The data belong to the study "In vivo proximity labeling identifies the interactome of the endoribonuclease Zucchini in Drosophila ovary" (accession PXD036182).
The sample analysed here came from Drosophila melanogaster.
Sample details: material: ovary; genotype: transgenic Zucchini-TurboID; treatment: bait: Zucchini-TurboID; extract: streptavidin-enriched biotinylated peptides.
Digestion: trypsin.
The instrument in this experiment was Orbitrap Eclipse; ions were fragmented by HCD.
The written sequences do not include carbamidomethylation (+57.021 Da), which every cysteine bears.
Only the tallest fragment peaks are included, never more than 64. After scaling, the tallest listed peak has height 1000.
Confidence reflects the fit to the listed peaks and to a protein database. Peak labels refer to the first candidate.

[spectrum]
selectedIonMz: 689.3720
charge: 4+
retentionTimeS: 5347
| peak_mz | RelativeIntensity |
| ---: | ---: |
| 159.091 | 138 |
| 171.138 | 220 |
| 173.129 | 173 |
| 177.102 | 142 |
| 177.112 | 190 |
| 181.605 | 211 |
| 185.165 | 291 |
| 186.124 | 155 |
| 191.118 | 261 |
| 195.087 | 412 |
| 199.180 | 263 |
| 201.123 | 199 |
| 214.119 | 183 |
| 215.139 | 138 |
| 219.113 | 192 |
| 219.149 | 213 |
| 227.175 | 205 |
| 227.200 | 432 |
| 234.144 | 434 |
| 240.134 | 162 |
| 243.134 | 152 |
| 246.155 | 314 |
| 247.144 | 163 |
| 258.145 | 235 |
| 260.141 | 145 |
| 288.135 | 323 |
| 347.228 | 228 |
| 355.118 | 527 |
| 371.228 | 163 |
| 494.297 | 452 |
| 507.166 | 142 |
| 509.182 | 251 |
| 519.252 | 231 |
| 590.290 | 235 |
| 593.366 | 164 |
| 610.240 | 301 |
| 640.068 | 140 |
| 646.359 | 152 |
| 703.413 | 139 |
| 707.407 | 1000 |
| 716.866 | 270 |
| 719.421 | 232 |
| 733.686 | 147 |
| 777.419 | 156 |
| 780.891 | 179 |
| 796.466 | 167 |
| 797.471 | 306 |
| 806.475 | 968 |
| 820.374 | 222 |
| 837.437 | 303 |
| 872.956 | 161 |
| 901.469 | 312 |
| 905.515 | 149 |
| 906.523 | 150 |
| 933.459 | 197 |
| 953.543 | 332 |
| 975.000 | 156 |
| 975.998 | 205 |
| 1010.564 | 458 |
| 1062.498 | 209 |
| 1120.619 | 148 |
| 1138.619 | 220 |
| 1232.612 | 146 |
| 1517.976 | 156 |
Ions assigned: 173.129 (internal LS-CO), 186.124 (internal VN-CO), 195.087 (b2), 199.180 (internal II-CO), 201.123 (internal LS), 214.119 (internal VN), 215.139 (internal IE-CO), 219.149 (internal FV-CO), 227.175 (internal II), 234.144 (y2), 240.134 (internal EK-H2O), 243.134 (internal IE), 247.144 (internal FV), 258.145 (internal EK), 347.228 (y3), 355.118 (b3), 371.228 (internal IEK), 494.297 (y4), 593.366 (y5), 610.240 (b6), 707.407 (y6), 716.866 (b13^2+), 806.475 (y7), 820.374 (b8), 837.437 (b16^2+), 872.956 (b17^2+), 901.469 (b18^2+), 933.459 (b9), 953.543 (y8), 975.000 (b19^2+), 1010.564 (y9), 1062.498 (b10), 1120.619 (y11-H2O), 1138.619 (y11)
Potential peptides:
#1 GHCPASPIIEKLEIAGAGFVNVFLSK (99%)
Modified residues: only the fixed ones | Theoretical neutral mass: 2753.4575 Da | Bond coverage: 17 of 25 | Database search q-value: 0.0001 | From protein: Probable arginine--tRNA ligase, cytoplasmic (ArgRS, Q9VXN4) | Position in protein: 148-173 | Taxon: Drosophila melanogaster | Observed mass: 2753.459 Da | Residues whose order the peaks leave open: G1-H2, P4-S6, P7-I8, K11-E13, I14-A15, S25-K26